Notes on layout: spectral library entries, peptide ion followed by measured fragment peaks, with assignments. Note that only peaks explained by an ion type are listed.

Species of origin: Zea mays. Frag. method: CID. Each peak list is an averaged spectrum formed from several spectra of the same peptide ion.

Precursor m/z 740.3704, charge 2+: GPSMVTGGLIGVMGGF
223.103 262 y2
246.086 310 internal-MGG
280.126 517 y3
411.165 941 y4
444.221 258 a5
454.205 289 b5-H2O
472.216 213 b5
510.232 237 y5
555.256 230 b6-H2O
567.253 379 y6
573.261 384 b6
630.284 145 b7
680.332 513 y7
687.308 216 b8
772.393 173 a9
782.380 300 b9-H2O
800.387 712 b9
885.469 154 a10
895.455 303 b10-H2O
907.464 180 y10
913.473 611 b10
970.493 759 b11
1008.505 280 y11
1051.554 244 b12-H2O
1069.555 999 b12
1200.599 246 b13
Match probability: 99%

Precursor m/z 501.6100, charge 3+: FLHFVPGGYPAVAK
268.159 109 internal-PAV
285.129 103 internal-HF
317.212 83 y3
388.249 168 y4
398.213 667 b3
485.300 999 y5
497.279 103 internal-LHFV
517.281 198 a4
543.249 151 internal-PGGYPA
545.278 628 b4
616.347 485 a5
644.347 756 b5
705.386 134 y7
762.401 568 y8
855.445 250 b8
859.455 184 y9
Match probability: 99%

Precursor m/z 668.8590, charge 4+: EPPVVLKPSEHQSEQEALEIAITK
248.156 109 y2
296.191 83 internal-PVV
361.238 180 y3
394.240 144 y7²⁺
432.273 268 y4
504.270 206 b5-H2O
545.357 407 y5
558.305 96 y10²⁺
617.353 114 b6-H2O
656.386 117 y6-H2O
662.344 138 b12-H2O²⁺
674.398 999 y6
730.373 123 y13²⁺
770.380 365 b14-H2O²⁺
787.481 720 y7
816.100 154 y22³⁺
816.431 300 y22³⁺+i
834.410 347 b15-H2O²⁺
858.517 303 y8
898.926 617 b16-H2O²⁺
907.933 138 b16²⁺
934.448 521 b17-H2O²⁺
955.463 136 y17²⁺
987.558 136 y9
990.989 86 b18-H2O²⁺
991.490 144 b18-NH3²⁺
Match probability: 99%

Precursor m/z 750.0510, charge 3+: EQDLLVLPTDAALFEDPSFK
314.130 200 internal-PTD
385.165 181 internal-PTDA
427.211 110 internal-LPTD
441.262 138 internal-DLLV
456.198 216 internal-PTDAA
468.199 232 b4-H2O
478.258 558 y4
486.212 175 b4
571.298 120 a5
581.282 274 b5-H2O
593.282 206 y5
599.294 409 b5
680.351 215 b6-H2O
681.343 164 b6-H2O+i
682.356 120 b6-H2O+2i
698.362 905 b6
710.827 92 y13-NH3²⁺
719.336 465 y13²⁺
722.326 483 y6
775.882 131 y14²⁺
776.380 175 y14²⁺+i
783.445 125 a7
793.432 125 b7-H2O
811.444 532 b7
869.390 999 y7
982.475 634 y8
1053.507 273 y9
Match probability: 99%